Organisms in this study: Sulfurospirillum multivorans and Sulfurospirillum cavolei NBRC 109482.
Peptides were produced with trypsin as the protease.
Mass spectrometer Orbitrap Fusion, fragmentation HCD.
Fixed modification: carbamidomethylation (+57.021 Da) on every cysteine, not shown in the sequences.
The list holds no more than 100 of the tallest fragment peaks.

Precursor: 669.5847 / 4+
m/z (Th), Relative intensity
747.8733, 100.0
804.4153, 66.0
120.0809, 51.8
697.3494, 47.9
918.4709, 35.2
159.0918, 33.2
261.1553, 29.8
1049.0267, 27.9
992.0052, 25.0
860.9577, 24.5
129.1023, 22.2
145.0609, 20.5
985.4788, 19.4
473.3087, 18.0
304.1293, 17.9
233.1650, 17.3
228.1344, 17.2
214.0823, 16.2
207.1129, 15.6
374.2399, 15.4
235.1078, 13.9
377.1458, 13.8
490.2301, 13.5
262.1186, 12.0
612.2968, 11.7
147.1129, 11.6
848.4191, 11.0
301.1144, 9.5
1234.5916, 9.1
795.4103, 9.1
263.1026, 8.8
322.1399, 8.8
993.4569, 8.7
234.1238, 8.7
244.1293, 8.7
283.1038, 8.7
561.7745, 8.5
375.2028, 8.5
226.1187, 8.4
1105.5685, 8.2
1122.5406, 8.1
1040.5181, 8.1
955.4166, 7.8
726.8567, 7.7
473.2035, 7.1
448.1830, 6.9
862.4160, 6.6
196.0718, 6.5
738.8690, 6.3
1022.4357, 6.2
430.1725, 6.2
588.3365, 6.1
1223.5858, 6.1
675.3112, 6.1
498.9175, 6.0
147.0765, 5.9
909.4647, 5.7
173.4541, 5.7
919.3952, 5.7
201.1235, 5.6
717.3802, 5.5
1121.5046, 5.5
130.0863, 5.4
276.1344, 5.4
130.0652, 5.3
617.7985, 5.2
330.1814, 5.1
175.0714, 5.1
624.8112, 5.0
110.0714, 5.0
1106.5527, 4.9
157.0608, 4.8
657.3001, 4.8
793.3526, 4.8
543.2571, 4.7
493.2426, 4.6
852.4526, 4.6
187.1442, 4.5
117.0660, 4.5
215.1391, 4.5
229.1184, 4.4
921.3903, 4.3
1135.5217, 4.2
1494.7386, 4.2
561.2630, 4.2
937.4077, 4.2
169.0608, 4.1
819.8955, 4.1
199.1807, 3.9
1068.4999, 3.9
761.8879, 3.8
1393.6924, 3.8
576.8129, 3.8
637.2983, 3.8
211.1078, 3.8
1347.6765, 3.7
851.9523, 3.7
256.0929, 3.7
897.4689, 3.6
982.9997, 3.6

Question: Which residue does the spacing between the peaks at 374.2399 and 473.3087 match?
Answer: That is a gap of 99.0688, so it matches valine (V) (residue mass 99.0684).

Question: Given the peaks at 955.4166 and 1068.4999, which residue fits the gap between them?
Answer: The step is 113.0833; leucine or isoleucine (L/I) has residue mass 113.0841 and matches it.

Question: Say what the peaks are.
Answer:
y1: 147.1129
y2: 261.1553
y3: 374.2399
y4: 473.3087
y5: 588.3365
y6: 717.3802
y7: 848.4191
y8: 985.4788
y8++: 493.2426
y9: 1122.5406
y9++: 561.7745
y10: 1223.5858
y10++: 612.2968
y12: 1393.6924
y12++: 697.3494
y13: 1494.7386
y13++: 747.8733
y13+++: 498.9175
y14++: 804.4153
y15++: 860.9577
y16++: 918.4709
y17++: 992.0052
y18++: 1049.0267
y19++: 1105.5685
b2: 145.0609
b9: 955.4166
b10: 1068.4999
y1-H2O: 129.1023
y1-NH3: 130.0863
y2-NH3: 244.1293
y13-H2O++: 738.8690
y14-H2O++: 795.4103
y15-H2O++: 851.9523
y16-H2O++: 909.4647
y17-H2O++: 982.9997
y18-NH3++: 1040.5181
b3-H2O: 214.0823
b4-H2O: 301.1144
b5-H2O: 448.1830
b6-H2O: 561.2630
b7-H2O: 675.3112
b9-H2O: 937.4077
a2: 117.0660
internal-SS-CO: 147.0765
internal-SS-H2O: 157.0608
internal-SS: 175.0714
internal-LT-CO: 187.1442
internal-DI-CO: 201.1235
internal-SF-CO: 207.1129
internal-LT: 215.1391
internal-LN: 228.1344
internal-DI: 229.1184
internal-NF-CO: 234.1238
internal-SF: 235.1078
internal-NF: 262.1186
internal-FD: 263.1026
internal-SSF-H2O: 304.1293
internal-SSF: 322.1399
internal-FLN: 375.2028
internal-NFD: 377.1458
internal-LNFD: 490.2301
H immonium: 110.0714
F immonium: 120.0809
y15-H2O++ isotope: 852.4526

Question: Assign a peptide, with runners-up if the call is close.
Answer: GSSSFLNFDILTGLTHHMEDVLNK - confident